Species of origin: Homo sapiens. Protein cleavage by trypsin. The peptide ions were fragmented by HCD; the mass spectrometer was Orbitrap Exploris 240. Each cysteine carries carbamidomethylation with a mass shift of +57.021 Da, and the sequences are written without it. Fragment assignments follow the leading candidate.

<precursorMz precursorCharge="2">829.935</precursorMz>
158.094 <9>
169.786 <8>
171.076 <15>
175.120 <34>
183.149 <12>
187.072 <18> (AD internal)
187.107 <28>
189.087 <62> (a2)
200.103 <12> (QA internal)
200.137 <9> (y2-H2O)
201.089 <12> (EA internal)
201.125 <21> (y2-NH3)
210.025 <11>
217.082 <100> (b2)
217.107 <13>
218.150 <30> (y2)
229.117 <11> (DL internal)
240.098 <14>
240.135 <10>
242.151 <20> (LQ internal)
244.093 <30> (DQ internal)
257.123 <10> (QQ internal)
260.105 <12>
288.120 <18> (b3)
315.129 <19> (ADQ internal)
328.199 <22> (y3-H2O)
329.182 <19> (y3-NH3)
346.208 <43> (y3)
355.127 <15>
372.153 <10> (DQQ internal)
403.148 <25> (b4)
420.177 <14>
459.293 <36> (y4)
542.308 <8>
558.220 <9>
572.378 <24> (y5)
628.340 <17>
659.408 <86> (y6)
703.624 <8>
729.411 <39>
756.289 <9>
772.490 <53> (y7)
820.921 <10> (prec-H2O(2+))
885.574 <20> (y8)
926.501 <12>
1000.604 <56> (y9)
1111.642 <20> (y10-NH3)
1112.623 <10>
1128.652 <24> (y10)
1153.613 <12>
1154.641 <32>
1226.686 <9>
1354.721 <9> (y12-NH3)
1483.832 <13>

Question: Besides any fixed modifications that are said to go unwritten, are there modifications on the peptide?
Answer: No, none.

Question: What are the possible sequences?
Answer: SEADQQDLLSLLQAK
Estimated probability: 0.99
Next best: none

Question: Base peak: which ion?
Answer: The signal at m/z 217.082 corresponds to b2, namely the first 2 residues (SE), charge 1+.

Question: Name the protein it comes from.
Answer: Ankycorbin (RAI14, Q9P0K7), residues 341 to 355.